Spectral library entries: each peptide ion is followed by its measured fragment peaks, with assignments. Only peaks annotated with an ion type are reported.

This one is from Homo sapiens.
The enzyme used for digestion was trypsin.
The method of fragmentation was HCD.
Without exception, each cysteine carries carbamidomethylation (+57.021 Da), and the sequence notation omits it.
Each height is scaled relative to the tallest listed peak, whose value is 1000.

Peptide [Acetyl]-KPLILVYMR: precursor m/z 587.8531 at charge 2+
- {136.08, 17} imm. Y
- {143.12, 78} a(1)
- {158.09, 19} y(1)-17
- {171.11, 17} b(1)
- {175.12, 198} y(1)
- {183.15, 259} internal PL-28
- {199.18, 41} internal LI-28
- {211.14, 279} internal PL
- {227.17, 28} internal LI
- {240.17, 136} a(2)
- {268.17, 256} b(2)
- {289.13, 41} y(2)-17
- {306.16, 41} y(2)
- {324.23, 128} internal PLI
- {363.24, 118} b(3)-18
- {381.25, 607} b(3)
- {437.31, 46} internal PLIL
- {452.20, 87} y(3)-17
- {466.34, 34} a(4)
- {469.22, 171} y(3)
- {494.33, 45} b(4)
- {568.29, 296} y(4)
- {681.37, 1000} y(5)
- {794.46, 602} y(6)
- {907.54, 425} y(7)
- {1004.59, 611} y(8)
How sure: 98%

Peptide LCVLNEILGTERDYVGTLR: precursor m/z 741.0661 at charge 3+
- {102.06, 48} imm. E
- {129.10, 83} internal VG-28
- {133.04, 59} imm. C(cam)
- {136.08, 82} imm. Y
- {157.10, 65} internal VG
- {175.12, 90} y(1)
- {187.15, 54} internal TL-28
- {215.14, 67} internal TL
- {232.11, 180} internal CV-28
- {244.09, 49} internal NE
- {246.13, 179} a(2)
- {260.11, 109} internal CV
- {274.12, 820} b(2)
- {357.18, 51} internal LNE
- {373.19, 333} b(3)
- {633.83, 139} y(11)^2
- {634.33, 141} y(11)^2 13C
- {690.37, 251} y(12)^2
- {708.41, 95} y(6)
- {746.92, 214} y(13)^2
- {747.42, 216} y(13)^2 13C
- {811.44, 192} y(14)^2
- {811.94, 224} y(14)^2 13C
- {868.46, 626} y(15)^2
- {916.48, 57} y(16)-17^2
- {925.00, 1000} y(16)^2
- {974.53, 961} y(17)^2
- {1054.55, 182} y(18)^2
- {1055.05, 279} y(18)^2 13C
How sure: 99%

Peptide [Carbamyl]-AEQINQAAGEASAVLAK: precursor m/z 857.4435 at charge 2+
- {147.11, 146} y(1)
- {173.09, 64} internal EA-28
- {201.09, 179} internal EA
- {214.16, 71} internal QI-28
- {218.15, 225} y(2)
- {228.13, 74} internal IN
- {240.10, 192} internal EQ-18
- {242.15, 60} internal QI
- {243.11, 90} internal NQ
- {244.09, 421} b(2)
- {258.11, 421} internal EQ
- {314.14, 50} internal NQA
- {329.15, 451} internal AAGE
- {331.23, 377} y(3)
- {355.12, 69} b(3)-17
- {356.19, 106} internal QIN
- {372.15, 843} b(3)
- {385.18, 70} internal NQAA
- {430.30, 141} y(4)
- {457.24, 57} a(4)
- {467.22, 77} b(4)-18
- {468.21, 56} b(4)-17
- {485.24, 479} b(4)
- {501.34, 90} y(5)
- {588.37, 226} y(6)
- {599.28, 67} b(5)
- {659.41, 259} y(7)
- {710.31, 115} b(6)-17
- {726.89, 61} y(15)-18^2
- {781.35, 138} b(7)-17
- {788.46, 79} y(8)
- {798.38, 336} b(7)
- {845.47, 795} y(9)
- {869.42, 56} b(8)
- {916.51, 911} y(10)
- {987.55, 821} y(11)
- {1098.59, 156} y(12)-17
- {1115.61, 292} y(12)
- {1212.63, 171} y(13)-17
- {1229.65, 1000} y(13)
- {1325.71, 70} y(14)-17
- {1342.73, 282} y(14)
How sure: 99%